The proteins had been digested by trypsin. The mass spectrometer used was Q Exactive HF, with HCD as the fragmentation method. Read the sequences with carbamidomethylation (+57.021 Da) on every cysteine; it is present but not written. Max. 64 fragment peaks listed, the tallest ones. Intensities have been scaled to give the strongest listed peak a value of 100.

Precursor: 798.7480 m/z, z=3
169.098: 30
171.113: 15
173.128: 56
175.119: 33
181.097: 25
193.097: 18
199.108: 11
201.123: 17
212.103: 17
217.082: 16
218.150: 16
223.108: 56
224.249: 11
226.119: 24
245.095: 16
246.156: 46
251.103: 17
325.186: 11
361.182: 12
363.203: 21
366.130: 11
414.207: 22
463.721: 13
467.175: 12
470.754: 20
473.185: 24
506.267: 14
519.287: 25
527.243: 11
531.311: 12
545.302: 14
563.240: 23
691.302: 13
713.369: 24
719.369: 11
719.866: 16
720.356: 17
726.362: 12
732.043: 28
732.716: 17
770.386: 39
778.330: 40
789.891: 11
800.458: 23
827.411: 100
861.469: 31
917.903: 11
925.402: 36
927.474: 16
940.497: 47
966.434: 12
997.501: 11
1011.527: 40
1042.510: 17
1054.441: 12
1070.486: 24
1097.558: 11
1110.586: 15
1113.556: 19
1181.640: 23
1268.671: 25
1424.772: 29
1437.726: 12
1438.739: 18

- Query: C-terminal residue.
  Arginine [R].

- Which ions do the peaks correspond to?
    169.098 int PA
  171.113 int GL
  173.128 a2+
  175.119 y1+
  181.097 int PT-H2O
  199.108 int PT
  201.123 b2+
  226.119 int PAG
  325.186 int VPAG
  363.203 y3+
  414.207 y9++
  470.754 y10++
  473.185 int PAGSC
  506.267 y11++
  519.287 y5+
  713.369 y7+
  732.043 y24+++
  770.386 y8+
  827.411 y9+
  861.469 y19++
  940.497 y10+
  1011.527 y11+
  1097.558 y24++
  1181.640 y13+
  1268.671 y14+
  1424.772 y16+

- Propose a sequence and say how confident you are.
  1. TVPAGSCPTVGVSGLALGGGHGVTSR, 99%